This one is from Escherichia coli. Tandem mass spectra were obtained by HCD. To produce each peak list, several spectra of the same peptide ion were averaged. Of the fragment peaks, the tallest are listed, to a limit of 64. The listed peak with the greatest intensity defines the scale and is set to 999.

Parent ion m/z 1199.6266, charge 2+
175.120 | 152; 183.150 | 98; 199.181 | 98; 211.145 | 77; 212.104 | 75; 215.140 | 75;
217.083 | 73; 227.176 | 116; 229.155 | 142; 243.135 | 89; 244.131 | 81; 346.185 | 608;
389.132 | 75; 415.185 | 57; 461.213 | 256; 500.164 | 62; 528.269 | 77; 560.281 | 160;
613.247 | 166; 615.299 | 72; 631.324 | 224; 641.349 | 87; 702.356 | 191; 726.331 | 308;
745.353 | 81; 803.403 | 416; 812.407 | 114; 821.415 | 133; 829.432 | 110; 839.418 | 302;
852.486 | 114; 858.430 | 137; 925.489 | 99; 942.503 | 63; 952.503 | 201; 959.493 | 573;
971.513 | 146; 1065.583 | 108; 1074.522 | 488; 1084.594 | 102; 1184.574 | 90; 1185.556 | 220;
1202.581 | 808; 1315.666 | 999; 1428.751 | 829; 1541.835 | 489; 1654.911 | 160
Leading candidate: LLSEGDELLLLQDGVTAAVDGNR
Match probability: 99%
Mods: none | Chemical formula: C102H172N28O38 | Calculated monoisotopic mass: 2397.2387 Da | Explained intensity: 82% | Bonds covered: 16 of 22 | From protein: Protein TusB (tusB, P45530) | Position in protein: 20-42 | Taxon: Escherichia coli | Order not fixed by the main ion series: S3-D6, G14-V15, G21-N22
Peak identities:
175.120 | 152 [y1]; 183.150 | 98 [unknown]; 199.181 | 98 [a2]; 211.145 | 77 [unknown]; 212.104 | 75 [unknown]; 215.140 | 75 [int EL-CO];
217.083 | 73 [int SE]; 227.176 | 116 [b2]; 229.155 | 142 [unknown]; 243.135 | 89 [int EL]; 244.131 | 81 [int TAA]; 346.185 | 608 [y3];
389.132 | 75 [int SEGD]; 415.185 | 57 [int GDEL]; 461.213 | 256 [y4]; 500.164 | 62 [unknown]; 528.269 | 77 [unknown]; 560.281 | 160 [y5];
613.247 | 166 [unknown]; 615.299 | 72 [b6]; 631.324 | 224 [y6]; 641.349 | 87 [unknown]; 702.356 | 191 [y7]; 726.331 | 308 [b7-H2O];
745.353 | 81 [unknown]; 803.403 | 416 [y8]; 812.407 | 114 [unknown]; 821.415 | 133 [unknown]; 829.432 | 110 [unknown]; 839.418 | 302 [b8-H2O];
852.486 | 114 [unknown]; 858.430 | 137 [unknown]; 925.489 | 99 [unknown]; 942.503 | 63 [unknown]; 952.503 | 201 [b9-H2O]; 959.493 | 573 [y10];
971.513 | 146 [unknown]; 1065.583 | 108 [b10-H2O]; 1074.522 | 488 [y11]; 1084.594 | 102 [unknown]; 1184.574 | 90 [y12-H2O]; 1185.556 | 220 [y12-NH3];
1202.581 | 808 [y12]; 1315.666 | 999 [y13]; 1428.751 | 829 [y14]; 1541.835 | 489 [y15]; 1654.911 | 160 [y16]